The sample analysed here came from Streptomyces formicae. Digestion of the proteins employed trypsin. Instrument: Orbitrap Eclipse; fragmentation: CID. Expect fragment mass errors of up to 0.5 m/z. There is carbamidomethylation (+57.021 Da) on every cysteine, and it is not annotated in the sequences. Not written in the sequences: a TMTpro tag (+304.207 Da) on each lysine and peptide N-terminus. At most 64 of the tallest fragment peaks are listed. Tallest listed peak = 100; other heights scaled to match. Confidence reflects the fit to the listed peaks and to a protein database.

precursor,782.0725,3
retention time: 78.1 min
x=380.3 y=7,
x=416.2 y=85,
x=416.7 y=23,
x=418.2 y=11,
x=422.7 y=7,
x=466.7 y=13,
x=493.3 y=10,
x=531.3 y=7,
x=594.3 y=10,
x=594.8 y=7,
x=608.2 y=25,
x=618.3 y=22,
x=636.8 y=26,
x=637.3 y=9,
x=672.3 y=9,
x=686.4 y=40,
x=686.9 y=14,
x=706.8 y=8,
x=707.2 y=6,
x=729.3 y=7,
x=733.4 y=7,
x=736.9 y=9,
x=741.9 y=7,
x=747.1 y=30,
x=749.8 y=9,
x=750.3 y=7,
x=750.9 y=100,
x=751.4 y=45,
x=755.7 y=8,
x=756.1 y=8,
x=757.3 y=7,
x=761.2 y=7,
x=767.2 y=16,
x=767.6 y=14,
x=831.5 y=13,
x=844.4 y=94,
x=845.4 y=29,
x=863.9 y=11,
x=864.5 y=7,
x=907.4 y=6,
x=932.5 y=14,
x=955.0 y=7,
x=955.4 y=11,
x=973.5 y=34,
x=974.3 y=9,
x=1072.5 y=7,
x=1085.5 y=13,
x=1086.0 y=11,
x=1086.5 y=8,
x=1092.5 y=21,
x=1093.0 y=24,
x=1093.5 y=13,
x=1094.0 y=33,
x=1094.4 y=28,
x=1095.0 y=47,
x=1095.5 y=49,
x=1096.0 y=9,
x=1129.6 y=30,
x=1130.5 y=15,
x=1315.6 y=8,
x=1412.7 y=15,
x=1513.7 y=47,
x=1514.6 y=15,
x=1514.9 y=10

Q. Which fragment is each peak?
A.
  418.2 y3
  531.3 y4
  618.3 y5
  844.4 y7
  422.7 y7(2+)
  973.5 y8
  1072.5 y9
  1129.6 y10
  1315.6 y11
  1412.7 y12
  706.8 y12(2+)
  1513.7 y13
  831.5 b5
  416.2 b5(2+)
  932.5 b6
  466.7 b6(2+)
  608.2 b8(2+)
  636.8 b9(2+)
  686.4 b10(2+)
  750.9 b11(2+)
  863.9 b13(2+)
  907.4 b14(2+)
  1085.5 b17(2+)
  729.3 y6-H2O
  741.9 b11-H2O(2+)
  955.0 b15-H2O(2+)
  955.4 y8-H2O or b15-NH3(2+)
  845.4 y7 iso1
  974.3 y8 iso1
  1130.5 y10 iso1
  1514.6 y13 iso1

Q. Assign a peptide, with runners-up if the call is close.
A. RPASDTPWGVEPESLWGR
Confidence: 99%